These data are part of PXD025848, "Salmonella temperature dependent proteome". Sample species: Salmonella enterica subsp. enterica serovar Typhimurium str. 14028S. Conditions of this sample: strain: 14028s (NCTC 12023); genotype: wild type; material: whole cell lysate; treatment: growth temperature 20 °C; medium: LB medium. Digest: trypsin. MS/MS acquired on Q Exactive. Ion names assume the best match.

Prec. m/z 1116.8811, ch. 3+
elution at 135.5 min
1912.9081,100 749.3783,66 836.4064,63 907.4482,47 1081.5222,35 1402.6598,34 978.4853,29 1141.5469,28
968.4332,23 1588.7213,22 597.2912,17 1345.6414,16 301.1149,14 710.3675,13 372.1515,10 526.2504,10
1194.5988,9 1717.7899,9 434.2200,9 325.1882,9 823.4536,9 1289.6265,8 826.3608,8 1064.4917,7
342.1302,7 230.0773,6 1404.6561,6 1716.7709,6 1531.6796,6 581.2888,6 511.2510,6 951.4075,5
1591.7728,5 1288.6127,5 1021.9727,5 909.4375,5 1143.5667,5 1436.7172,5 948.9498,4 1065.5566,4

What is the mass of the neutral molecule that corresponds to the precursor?
Taking the proton mass 1.00728 off the m/z and then multiplying by 3 gives 3347.621 Da.

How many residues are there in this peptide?
32 amino acid residues.

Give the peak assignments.
434.22 is y3, 581.29 is y4, 749.38 is y6, 836.41 is y7, 907.45 is y8, 978.49 is y9, 1141.55 is y10, 1288.61 is y11, 1345.64 is y12, 1402.66 is y13, 1588.72 is y15, 1716.77 is y16, 1912.91 is y18, 230.08 is b2, 301.11 is b3, 372.15 is b4, 826.36 is b8, 968.43 is b10, 1081.52 is b11, 1194.60 is b12, 1436.72 is b14, 951.41 is b10-NH3, 1064.49 is b11-NH3, 325.19 is int PVQ, 342.13 is int PED, 511.25 is int PVQGE, 526.25 is int PEDIA, 597.29 is int PEDIAA

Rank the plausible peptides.
NDAAPEDIAAIIIEPVQGEGGFYAASPAFMQR (very high, 99%)

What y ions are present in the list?
y3, y4, y6, y7, y8, y9, y10, y11, y12, y13, y15, y16 and y18.